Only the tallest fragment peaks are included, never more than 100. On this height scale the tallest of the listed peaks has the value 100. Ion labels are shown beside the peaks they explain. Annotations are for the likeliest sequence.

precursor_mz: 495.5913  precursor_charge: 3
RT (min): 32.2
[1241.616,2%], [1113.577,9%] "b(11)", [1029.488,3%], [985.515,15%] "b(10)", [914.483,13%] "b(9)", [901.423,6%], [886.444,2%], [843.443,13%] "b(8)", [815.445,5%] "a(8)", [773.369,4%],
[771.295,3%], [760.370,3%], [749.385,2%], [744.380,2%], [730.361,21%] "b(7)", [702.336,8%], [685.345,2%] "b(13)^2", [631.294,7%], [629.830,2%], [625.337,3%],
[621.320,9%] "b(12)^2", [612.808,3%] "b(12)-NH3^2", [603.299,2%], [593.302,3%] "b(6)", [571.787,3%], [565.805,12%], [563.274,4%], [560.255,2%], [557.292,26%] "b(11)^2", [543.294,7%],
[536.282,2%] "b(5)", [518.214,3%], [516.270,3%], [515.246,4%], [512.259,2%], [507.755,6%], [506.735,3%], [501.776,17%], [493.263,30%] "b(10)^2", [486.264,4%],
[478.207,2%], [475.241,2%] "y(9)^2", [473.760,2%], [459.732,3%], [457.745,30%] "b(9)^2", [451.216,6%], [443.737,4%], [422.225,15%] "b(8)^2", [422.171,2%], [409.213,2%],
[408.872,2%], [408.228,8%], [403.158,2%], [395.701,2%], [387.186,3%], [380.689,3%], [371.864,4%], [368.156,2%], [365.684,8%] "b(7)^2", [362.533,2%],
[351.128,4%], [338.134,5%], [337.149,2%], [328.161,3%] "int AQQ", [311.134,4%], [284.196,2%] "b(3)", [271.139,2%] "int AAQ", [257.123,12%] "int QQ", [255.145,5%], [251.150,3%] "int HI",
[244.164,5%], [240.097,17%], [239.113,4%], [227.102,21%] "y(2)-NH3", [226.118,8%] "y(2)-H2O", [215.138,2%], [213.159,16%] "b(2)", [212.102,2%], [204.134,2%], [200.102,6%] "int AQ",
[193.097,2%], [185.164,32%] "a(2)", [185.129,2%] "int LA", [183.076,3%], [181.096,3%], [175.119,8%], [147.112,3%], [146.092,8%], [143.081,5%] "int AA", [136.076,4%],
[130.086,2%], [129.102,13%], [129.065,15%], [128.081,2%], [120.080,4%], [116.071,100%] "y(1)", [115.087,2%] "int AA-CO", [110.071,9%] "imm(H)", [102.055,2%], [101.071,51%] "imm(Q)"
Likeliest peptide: VLADHGHIAAQQQP
Conf.: 99%
Molecular formula: C64H101N21O20 | Precursor mass error: -0.7 ppm | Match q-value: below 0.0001 | Protein's organism: Marchantia polymorpha | Precursor neutral mass: 1483.752 Da

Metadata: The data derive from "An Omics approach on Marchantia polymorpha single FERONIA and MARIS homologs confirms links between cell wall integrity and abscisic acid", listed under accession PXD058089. Organism: Marchantia polymorpha. The protease here was trypsin. How were the spectra acquired? On Q Exactive Plus, using HCD.